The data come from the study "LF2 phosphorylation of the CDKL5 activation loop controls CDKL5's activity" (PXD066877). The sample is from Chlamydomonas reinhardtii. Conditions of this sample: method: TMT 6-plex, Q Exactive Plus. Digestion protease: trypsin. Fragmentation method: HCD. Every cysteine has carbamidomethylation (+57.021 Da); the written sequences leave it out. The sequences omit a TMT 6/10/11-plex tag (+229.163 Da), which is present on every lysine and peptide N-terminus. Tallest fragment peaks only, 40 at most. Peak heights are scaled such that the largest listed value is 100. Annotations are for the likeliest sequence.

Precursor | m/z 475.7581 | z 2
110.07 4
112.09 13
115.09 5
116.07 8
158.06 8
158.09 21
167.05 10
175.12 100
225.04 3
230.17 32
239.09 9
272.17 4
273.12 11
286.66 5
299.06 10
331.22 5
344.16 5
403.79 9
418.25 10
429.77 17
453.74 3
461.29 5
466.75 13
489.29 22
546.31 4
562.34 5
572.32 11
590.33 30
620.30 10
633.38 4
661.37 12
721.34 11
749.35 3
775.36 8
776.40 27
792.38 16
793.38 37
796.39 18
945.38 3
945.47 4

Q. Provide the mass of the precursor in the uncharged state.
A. 949.502 Da, where the mass equals 2 times (m/z − 1.00728).

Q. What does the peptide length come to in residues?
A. Length: 7 residues.

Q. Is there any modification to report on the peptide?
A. None.

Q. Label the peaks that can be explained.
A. 175.12 = y1, 620.30 = y6, 331.22 = b1, 418.25 = b2, 489.29 = b3, 590.33 = b4, 661.37 = b5, 776.40 = b6, 158.09 = y1-NH3, 273.12 = y2-NH3, 344.16 = y3-NH3, 572.32 = b4-H2O, 461.29 = a3, 562.34 = a4, 633.38 = a5, 466.75 = precursor-H2O^2, 112.09 = Imm-R-NH3, 230.17 = tag ion

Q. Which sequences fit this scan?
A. TSATADR
How sure: 0.99